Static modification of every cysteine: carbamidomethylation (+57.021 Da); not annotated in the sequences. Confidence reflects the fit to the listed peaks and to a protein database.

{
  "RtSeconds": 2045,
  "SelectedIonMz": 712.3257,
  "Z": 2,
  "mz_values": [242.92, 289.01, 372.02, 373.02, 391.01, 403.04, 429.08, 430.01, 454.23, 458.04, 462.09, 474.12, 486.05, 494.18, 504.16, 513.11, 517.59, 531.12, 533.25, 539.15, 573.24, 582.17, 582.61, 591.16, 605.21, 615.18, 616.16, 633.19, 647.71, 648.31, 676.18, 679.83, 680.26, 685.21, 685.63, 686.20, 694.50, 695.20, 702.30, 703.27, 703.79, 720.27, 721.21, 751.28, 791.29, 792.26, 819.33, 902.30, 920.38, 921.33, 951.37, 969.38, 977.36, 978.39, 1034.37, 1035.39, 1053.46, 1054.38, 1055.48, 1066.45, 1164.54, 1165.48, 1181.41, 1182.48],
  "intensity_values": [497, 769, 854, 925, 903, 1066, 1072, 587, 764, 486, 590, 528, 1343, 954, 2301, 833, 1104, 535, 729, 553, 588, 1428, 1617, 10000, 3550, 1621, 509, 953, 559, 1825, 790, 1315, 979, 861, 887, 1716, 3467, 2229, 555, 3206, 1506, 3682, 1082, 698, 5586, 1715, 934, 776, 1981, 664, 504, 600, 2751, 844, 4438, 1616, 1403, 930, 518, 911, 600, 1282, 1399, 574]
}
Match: ELFGGEADTTNNR [firm, 99%]
Precursor mass error: -0.5 ppm
Share of listed intensity explained: 63%
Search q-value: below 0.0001
Stretches of unproven order: N12-R13
Marked peaks:
b2	242.92
y2	289.01
b3-H2O	372.02
y3	403.04
b4-H2O	429.08
y4 or b5	504.16
y10++	517.59
y11++	591.16
y5	605.21
b6-H2O	615.18
b6-H2O isotope	616.16
b6	633.19
y12++	647.71
a7	676.18
b7-H2O	686.20
y6-H2O	702.30
precursor-H2O++	703.27
y6	720.27
y6 isotope	721.21
y7	791.29
y7 isotope	792.26
b8	819.33
y8	920.38
y8 isotope	921.33
y9	977.36
y9 isotope	978.39
y10	1034.37
y10 isotope	1035.39
y11-NH3	1164.54
y11	1181.41
y11 isotope	1182.48

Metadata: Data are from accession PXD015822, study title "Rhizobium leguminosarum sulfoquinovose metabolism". Material from Rhizobium cf. leguminosarum was analysed. Whole-cell lysates in SDS buffer, acetone precipitation, urea/thiourea resuspension, TCEP reduction, chloroacetamide alkylation, overnight trypsin digestion, C18 StageTip cleanup; label-free DDA on LTQ Orbitrap Elite. Conditions of this sample: material: whole cell lysate; treatment: sulfoquinovose. Enzyme: trypsin. Setup: LTQ Orbitrap Elite, CID. Fragments were measured at unit resolution, so match them within 0.5 m/z.